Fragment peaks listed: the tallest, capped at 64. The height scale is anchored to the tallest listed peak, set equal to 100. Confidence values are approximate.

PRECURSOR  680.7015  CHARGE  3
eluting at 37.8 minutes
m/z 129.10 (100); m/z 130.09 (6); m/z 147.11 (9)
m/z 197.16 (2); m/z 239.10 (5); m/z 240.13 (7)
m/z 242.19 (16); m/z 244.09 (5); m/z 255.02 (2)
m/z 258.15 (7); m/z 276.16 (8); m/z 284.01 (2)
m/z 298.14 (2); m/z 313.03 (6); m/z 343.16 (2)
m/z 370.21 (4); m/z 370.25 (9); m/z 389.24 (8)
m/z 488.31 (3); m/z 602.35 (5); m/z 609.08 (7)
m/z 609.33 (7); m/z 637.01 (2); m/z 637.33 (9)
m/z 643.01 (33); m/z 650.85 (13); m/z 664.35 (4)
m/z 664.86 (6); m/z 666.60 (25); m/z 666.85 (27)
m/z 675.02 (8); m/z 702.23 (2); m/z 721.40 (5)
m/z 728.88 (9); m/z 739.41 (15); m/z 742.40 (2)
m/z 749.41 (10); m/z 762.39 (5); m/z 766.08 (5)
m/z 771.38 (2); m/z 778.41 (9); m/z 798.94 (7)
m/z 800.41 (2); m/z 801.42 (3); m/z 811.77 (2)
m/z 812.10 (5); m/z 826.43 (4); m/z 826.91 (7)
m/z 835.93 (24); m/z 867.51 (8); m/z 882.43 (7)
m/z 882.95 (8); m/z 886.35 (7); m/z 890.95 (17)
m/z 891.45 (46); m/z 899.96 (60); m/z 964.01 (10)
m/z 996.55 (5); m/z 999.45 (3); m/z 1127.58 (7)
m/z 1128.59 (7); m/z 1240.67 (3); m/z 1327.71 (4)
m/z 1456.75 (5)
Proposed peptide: IKQDVESLMEKHNVLEK (confidence 99%)
Mods: none; Elemental formula: C88H150N24O29S; Explained intensity: 72%; Bond coverage: 16 of 16; Protein match: Coiled-coil domain-containing protein 91 (CCDC91, Q7Z6B0); Neutral mass: 2039.083 Da; Residues whose order the peaks leave open: none
Marked peaks: y1-H2O (129.10) | y1-NH3 (130.09) | y1 (147.11) | b2 (242.19) | int(QD) (244.09) | y2-H2O (258.15) | y2 (276.16) | int(QDV) (343.16) | y6++ (370.21) | b3 (370.25) | y3 (389.24) | y4 (488.31) | y5 (602.35) | y16+++ (643.01) | y11++ (664.35) | y11++ M+1 (664.86) | precursor-NH3+++ (675.02) | y6-H2O (721.40) | y12++ (728.88) | y6 (739.41) | y13++ (778.41) | b7 (800.41) | b14++ (826.43) | y14-H2O++ (826.91) | y14++ (835.93) | y7 (867.51) | y15-H2O++ (890.95) | y15-NH3++ (891.45) | y15++ (899.96) | y16++ (964.01) | y8 (996.55) | y9 (1127.58) | y9 M+1 (1128.59) | y10 (1240.67) | y11 (1327.71) | y12 (1456.75)

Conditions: Sample: Homo sapiens. Digestion enzyme: trypsin. Acquired with HCD fragmentation.